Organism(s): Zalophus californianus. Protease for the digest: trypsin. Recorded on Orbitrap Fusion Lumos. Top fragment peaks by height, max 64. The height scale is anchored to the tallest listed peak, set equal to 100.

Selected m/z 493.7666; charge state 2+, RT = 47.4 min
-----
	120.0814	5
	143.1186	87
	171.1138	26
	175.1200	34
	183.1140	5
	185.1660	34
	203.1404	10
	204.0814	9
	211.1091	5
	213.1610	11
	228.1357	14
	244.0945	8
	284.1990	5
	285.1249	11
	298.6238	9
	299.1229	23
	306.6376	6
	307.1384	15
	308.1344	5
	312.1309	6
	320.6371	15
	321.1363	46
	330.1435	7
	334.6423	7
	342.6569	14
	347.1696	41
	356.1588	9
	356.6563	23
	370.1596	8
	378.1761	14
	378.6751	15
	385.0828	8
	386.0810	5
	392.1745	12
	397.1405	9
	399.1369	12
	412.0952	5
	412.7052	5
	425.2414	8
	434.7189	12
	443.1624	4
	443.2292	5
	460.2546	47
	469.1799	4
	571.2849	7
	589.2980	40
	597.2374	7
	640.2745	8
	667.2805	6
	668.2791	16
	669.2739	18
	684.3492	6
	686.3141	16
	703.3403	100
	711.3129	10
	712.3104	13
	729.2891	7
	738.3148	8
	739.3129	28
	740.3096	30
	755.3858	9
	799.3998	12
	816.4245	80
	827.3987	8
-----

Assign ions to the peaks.
a2 (143.12), b2 (171.11), y1 (175.12), int. LN (228.14), int. NE (244.09), b3 (284.20), y3-NH3 (330.14), y3 (347.17), y4-NH3 (443.23), y4 (460.25), y5-H2O (571.28), y5 (589.30), y6-NH3 (686.31), y6 (703.34), y7-NH3 (799.40), y7 (816.42)

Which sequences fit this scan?
  GILNEIGDR (99%)

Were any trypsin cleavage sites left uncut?
Zero.

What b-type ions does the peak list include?
b2 and b3.

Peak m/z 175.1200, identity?
At m/z 175.1200 the ion is y1, which denotes the last residue (R), charge 1+.

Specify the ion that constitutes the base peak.
m/z 703.3403 is y6: the last 6 residues (NEIGDR), charge 1+.